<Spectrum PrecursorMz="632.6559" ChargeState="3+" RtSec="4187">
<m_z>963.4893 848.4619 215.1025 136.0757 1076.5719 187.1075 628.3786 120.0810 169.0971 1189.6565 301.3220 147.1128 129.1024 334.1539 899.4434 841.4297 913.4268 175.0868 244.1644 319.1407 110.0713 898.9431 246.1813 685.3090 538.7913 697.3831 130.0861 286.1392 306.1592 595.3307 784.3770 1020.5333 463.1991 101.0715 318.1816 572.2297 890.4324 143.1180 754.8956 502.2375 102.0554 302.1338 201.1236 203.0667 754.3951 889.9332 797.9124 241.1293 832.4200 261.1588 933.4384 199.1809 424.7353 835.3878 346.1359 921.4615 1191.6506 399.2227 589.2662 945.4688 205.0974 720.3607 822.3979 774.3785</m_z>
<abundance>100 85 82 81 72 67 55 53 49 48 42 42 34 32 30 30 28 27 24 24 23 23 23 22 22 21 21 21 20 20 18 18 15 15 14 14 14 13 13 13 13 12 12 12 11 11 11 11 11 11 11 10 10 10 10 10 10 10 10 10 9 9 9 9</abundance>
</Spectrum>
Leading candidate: VDSSNGFLIDGYPREVK, probability 99%
Mods: none; Molecular formula: C84H130N22O28; Error: +1.8 ppm; Intensity explained: 69%; Protein: Adenylate kinase isoenzyme 1 (Ak1, Q9R0Y5); Location: 84-100; Species: Mus musculus; Precursor neutral mass: 1894.946 Da; Order taken from the database: G6-F7, G11-Y12, P13-E15
Ion assignments: E immonium (102.06) | F immonium (120.08) | y1-H2O (129.10) | y1-NH3 (130.09) | Y immonium (136.08) | y1 (147.11) | a2 (187.11) | int. DS (203.07) | int. GF (205.10) | b2 (215.10) | y2 (246.18) | int. FL (261.16) | int. IDG (286.14) | b3 (302.13) | int. GFL (318.18) | int. NGF (319.14) | int. SSNG (346.14) | int. LIDG (399.22) | y7(2+) (424.74) | y9(2+) (538.79) | y10(2+) (595.33) | y5 (628.38) | y12(2+) (697.38) | y13(2+) (754.40) | y13(2+) isotope (754.90) | y14(2+) (797.91) | y15-H2O(2+) (832.42) | y15(2+) (841.43) | y7 (848.46) | y16-H2O(2+) (889.93) | y16-NH3(2+) (890.43) | y16(2+) (898.94) | y16(2+) isotope (899.44) | y8 (963.49) | y9 (1076.57) | y10 (1189.66)

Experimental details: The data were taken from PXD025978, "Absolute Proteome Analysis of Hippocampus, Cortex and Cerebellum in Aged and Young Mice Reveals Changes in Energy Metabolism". The sample derives from Mus musculus. Sample conditions: strain: C57BL/10J; extract: SDS lysate, MED FASP LysC and trypsin digest. The enzyme used for digestion was trypsin. MS instrument: Q Exactive HF | fragmentation: HCD.